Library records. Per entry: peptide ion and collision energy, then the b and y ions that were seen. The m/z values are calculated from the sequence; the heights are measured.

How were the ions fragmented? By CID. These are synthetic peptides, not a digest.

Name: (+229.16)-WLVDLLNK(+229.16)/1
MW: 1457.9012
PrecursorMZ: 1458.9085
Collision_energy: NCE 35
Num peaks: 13
416.250 3 b1
490.319 12 y2
529.334 13 b2
603.403 13 y3
628.402 13 b3
716.487 69 y4
743.429 100 b4
831.514 23 y5
856.513 53 b5
930.582 16 y6
969.597 52 b6
1043.666 30 y7
1083.640 34 b7

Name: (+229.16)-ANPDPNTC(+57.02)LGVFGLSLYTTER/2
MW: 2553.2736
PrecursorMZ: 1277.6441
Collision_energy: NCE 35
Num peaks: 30
415.250 6 b2
506.257 1 y4
512.303 1 b3
627.330 69 b4
669.320 3 y5
782.404 3 y6
838.426 3 b6
869.436 7 y7
964.483 2 y17++
982.520 3 y8
1021.996 1 y18++
1039.542 15 y9
1070.523 4 y19++
1099.504 2 b8
1127.544 2 y20++
1186.610 11 y10
1212.588 4 b9
1269.609 1 b10
1285.679 2 y11
1342.700 11 y12
1368.678 8 b11
1455.784 3 y13
1515.746 5 b12
1572.768 3 b13
1615.815 3 y14
1685.852 3 b14
1716.863 3 y15
1772.884 2 b15
1885.968 1 b16
1927.958 100 y17

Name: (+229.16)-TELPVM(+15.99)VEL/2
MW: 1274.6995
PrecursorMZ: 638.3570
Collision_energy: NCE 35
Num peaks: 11
261.145 5 y2
331.218 3 b1
360.213 5 y3
460.260 3 b2
507.248 41 y4
573.345 100 b3
606.317 16 y5
703.370 22 y6
769.466 8 b5
916.501 14 b6
1015.570 27 b7

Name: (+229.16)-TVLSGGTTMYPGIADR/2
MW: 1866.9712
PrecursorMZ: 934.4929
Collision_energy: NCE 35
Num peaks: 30
290.146 1 y2
331.218 29 b1
361.183 5 y3
430.286 56 b2
474.267 3 y4
531.289 6 y5
543.370 61 b3
628.341 68 y6
630.402 40 b4
687.424 14 b5
719.853 1 y14++
744.445 12 b6
791.405 38 y7
845.493 26 b7
922.445 13 y8
946.541 23 b8
1023.493 22 y9
1077.581 54 b9
1124.541 16 y10
1181.562 24 y11
1238.583 74 y12
1240.645 96 b10
1325.615 100 y13
1337.697 1 b11
1394.719 8 b12
1438.699 59 y14
1507.803 12 b13
1537.768 29 y15
1578.840 3 b14
1693.867 43 b15

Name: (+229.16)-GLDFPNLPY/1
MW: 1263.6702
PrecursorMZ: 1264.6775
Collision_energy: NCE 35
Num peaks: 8
400.276 2 b2
515.303 36 b3
662.371 25 b4
750.382 4 y6
759.424 2 b5
873.467 28 b6
986.551 100 b7
1083.604 8 b8

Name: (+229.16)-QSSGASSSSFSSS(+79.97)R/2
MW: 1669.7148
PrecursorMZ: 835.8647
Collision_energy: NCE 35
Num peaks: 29
342.117 7 y2
358.229 28 b1
419.161 20 y7++
429.149 13 y3
445.261 18 b2
462.677 6 y8++
506.193 13 y9++
516.181 22 y4
532.293 31 b3
570.222 18 y11++
589.314 72 b4
613.738 40 y12++
657.254 13 y13++
660.351 80 b5
663.250 45 y5
747.383 100 b6
750.282 60 y6
921.448 19 b8
924.346 13 y8
1008.480 19 b9
1011.378 23 y9
1082.415 15 y10
1139.437 18 y11
1155.548 33 b10
1226.469 4 y12
1242.580 20 b11
1313.500 30 y13
1329.612 6 b12
1496.610 10 b13

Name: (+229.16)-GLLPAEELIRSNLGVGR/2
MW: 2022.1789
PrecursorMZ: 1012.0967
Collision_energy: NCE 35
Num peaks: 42
287.192 5 b1
388.230 5 y4
400.276 56 b2
486.291 3 y9++
501.314 10 y5
513.360 100 b3
542.833 3 y10++
607.354 10 y11++
610.413 5 b4
615.357 15 y6
661.406 5 b10++
671.875 5 y12++
681.450 13 b5
702.389 36 y7
704.922 3 b11++
755.920 28 y14++
761.943 8 b12++
810.492 54 b6
812.462 23 y15++
818.485 18 b13++
846.996 21 b14++
858.490 10 y8
869.005 15 y16++
896.530 28 b15++
925.041 46 b16++
939.535 49 b7
971.574 44 y9
1052.619 23 b8
1084.659 18 y10
1165.703 18 b9
1213.701 38 y11
1321.804 23 b10
1342.744 3 y12
1408.836 5 b11
1413.781 5 y13
1510.834 31 y14
1522.879 13 b12
1623.918 8 y15
1635.963 5 b13
1692.985 5 b14
1792.053 5 b15
1849.074 33 b16

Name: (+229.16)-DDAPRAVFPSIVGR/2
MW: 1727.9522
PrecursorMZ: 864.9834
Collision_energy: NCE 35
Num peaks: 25
345.197 5 b1
388.227 1 y7++
460.224 17 b2
531.261 4 b3
551.298 3 b8++
599.825 11 b9++
628.314 7 b4
635.375 100 y12++
643.341 4 b10++
692.888 94 y13++
699.883 6 b11++
749.417 10 b12++
775.446 8 y7
777.927 8 b13++
784.415 4 b5
874.515 4 y8
945.552 11 y9
954.521 2 b7
1101.589 3 b8
1198.705 2 y11
1269.743 8 y12
1384.770 2 y13
1398.758 1 b11
1497.826 1 b12
1554.848 4 b13

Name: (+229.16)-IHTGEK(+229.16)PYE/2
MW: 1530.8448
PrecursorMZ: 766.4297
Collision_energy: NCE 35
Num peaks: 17
311.124 3 y2
343.254 57 b1
383.221 2 y4++
408.177 11 y3
480.313 40 b2
526.777 3 y7++
562.845 100 b6++
581.361 17 b3
595.306 30 y8++
611.371 11 b7++
638.382 13 b4
692.903 75 b8++
894.477 10 y5
951.498 57 y6
1052.546 65 y7
1124.683 16 b6
1189.605 93 y8

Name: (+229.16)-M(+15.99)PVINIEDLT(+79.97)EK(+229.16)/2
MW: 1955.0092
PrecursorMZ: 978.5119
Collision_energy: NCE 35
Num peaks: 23
376.276 28 y1
377.206 26 b1
474.258 6 b2
505.318 41 y2
573.327 8 b3
578.789 2 y7++
686.411 24 b4
692.352 4 y9++
741.886 13 y10++
790.413 27 y11++
799.416 22 y4
800.454 17 b5
913.538 23 b6
914.443 100 y5
1042.580 12 b7
1043.486 7 y6
1156.570 5 y7
1157.607 38 b8
1270.691 17 b9
1383.697 7 y9
1482.765 30 y10
1579.818 12 y11
1580.748 19 b11